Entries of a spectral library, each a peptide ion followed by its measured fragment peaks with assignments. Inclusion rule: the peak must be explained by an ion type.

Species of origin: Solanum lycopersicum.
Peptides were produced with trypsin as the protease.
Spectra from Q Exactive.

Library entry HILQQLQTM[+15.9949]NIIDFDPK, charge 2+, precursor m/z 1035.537
```text
110.072 : 209 imm(H)
129.102 : 137 y1-H2O
147.113 : 118 y1
223.155 : 412 a2
226.155 : 56 y2-H2O
244.166 : 999 y2
251.151 : 379 b2
346.225 : 181 b3-H2O
364.237 : 93 b3
492.292 : 46 b4
506.262 : 50 y4
620.350 : 124 b5
621.284 : 54 y5
733.438 : 59 b6
861.498 : 38 b7
1003.537 : 97 prec-CH4SO++
1762.905 : 63 b15-CH4SO
```
Confidence in the match: 99%

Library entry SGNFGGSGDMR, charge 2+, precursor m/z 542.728
```text
120.081 : 115 imm(F)
145.061 : 230 b2
158.092 : 60 y1-NH3
175.119 : 349 y1
259.104 : 376 b3
306.159 : 889 y2
622.263 : 335 y6
679.284 : 999 y7
826.349 : 377 y8
```
Confidence in the match: 99%

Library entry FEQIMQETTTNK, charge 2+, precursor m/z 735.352
```text
120.081 : 999 imm(F)
129.102 : 368 y1-H2O
147.113 : 215 y1
240.097 : 72 internal EQ-H2O
249.124 : 637 a2
258.109 : 210 internal EQ
261.156 : 240 y2
277.119 : 575 b2
362.204 : 199 y3
389.148 : 73 internal MQE
405.177 : 721 b3
463.251 : 273 y4
564.298 : 251 y5
588.292 : 59 y10-H2O++
693.339 : 349 y6
804.370 : 98 y7-NH3
821.396 : 372 y7
952.438 : 891 y8
1065.522 : 355 y9
1176.555 : 185 y10-NH3
1193.572 : 110 y10
```
Confidence in the match: 99%